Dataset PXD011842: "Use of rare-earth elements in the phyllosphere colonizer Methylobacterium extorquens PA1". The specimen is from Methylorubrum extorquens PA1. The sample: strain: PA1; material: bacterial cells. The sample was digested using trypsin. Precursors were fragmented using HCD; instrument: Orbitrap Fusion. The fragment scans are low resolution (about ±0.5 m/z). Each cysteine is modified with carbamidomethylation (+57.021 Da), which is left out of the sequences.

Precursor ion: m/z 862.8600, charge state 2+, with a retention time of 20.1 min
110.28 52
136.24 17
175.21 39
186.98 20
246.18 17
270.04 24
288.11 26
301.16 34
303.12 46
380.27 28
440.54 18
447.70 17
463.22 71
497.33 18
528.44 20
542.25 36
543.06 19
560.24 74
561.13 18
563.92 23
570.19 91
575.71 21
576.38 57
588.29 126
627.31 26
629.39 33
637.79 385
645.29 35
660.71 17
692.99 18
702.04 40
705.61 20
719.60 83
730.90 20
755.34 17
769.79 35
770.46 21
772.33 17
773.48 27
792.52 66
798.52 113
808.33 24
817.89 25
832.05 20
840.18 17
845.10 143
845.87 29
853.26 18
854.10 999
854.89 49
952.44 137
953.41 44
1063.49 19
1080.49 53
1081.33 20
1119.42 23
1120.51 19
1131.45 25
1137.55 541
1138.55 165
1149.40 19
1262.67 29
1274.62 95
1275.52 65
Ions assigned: y1 (175.21); y2 (246.18); y3 (303.12); y4 (463.22); y5 (576.38); y7 (792.52); y8 (952.44); y9 (1080.49); y10 (1137.55); y11 (1274.62); y11^2 (637.79); y12^2 (719.60); y13^2 (769.79); y14^2 (798.52); b3 (288.11); b5 (588.29); b6 (645.29); b7 (773.48); b11 (1262.67); b3-H2O (270.04); b5-H2O (570.19); b6-H2O (627.31); b7-H2O (755.34); b10-H2O (1131.45); p-H2O^2 (854.10); y8 13C (953.41); y9 13C (1081.33); y10 13C (1138.55); y11 13C (1275.52)
Putative IDs:
1. EGTYHGQCSELCGAR 99%
Modified residues: only the fixed ones
Elemental formula: C68H105N23O26S2
Theoretical neutral mass: 1723.7043 Da
Precursor error: +0.7 ppm
Bond coverage: 13 of 14
Protein: Cytochrome c oxidase subunit 2 (Mchl_3587, B7KVJ9)
Position in protein: 225-239
Species: Methylorubrum extorquens
Precursor neutral mass: 1723.705 Da
Order taken from the database: S9-E10